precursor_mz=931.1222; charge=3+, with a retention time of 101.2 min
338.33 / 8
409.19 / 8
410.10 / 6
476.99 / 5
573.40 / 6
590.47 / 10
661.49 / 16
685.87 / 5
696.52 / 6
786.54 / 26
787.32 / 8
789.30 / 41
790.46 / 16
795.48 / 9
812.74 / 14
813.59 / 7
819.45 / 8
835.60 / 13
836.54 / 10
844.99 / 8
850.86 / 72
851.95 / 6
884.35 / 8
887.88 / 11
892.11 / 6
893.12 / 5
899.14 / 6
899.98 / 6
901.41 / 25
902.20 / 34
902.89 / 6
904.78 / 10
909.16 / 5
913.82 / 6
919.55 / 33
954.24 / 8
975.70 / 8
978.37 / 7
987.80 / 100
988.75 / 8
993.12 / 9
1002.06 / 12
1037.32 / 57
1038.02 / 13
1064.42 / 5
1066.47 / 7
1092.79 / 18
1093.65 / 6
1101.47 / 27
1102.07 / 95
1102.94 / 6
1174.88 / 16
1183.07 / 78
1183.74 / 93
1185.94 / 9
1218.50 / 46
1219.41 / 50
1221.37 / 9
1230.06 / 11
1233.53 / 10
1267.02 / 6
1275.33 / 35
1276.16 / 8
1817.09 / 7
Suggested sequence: EILAYEVTAMVHSKEDADKAQEASR - firm
Molecular formula: C118H191N33O43S
Cleavages seen: 12 of 24
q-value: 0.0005
Protein match: Tyrosine--tRNA ligase (tyrS, A0A4P9C8D3)
Observed mass: 2790.345 Da
Annotation: y6 (661.49); y7 (789.30); y9 (975.70); y11 (1219.41); y14(2+) (786.54); y18(2+) (987.80); y19(2+) (1037.32); y21(2+) (1183.07); y22(2+) (1218.50); y22(3+) (812.74); y23(2+) (1275.33); b8 (919.55); b16 (1817.09); b16(2+) (909.16); b18(2+) (1002.06); b19(2+) (1066.47); b22(2+) (1230.06); y18-18(2+) (978.37); b3-18 (338.33); b4-18 (409.19); b16-18(2+) (899.98); b18-18(2+) (993.12); b22-18(2+) (1221.37); b5 or y5 (590.47); y16(2+) or b8-18 (901.41); b20-18(2+) or y20-18(2+) (1092.79); y20(2+) or b20(2+) (1101.47); y7 M+1 (790.46)

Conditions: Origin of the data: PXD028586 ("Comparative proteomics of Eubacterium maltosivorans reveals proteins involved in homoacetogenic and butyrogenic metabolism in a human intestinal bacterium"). This one is from Eubacterium maltosivorans. Experimental condition: material: cells; time: late exponential phase. Digestion protease: trypsin. How were the spectra acquired? On LTQ Orbitrap, using CID. Low-resolution MS/MS; allow 0.5 m/z on fragment masses.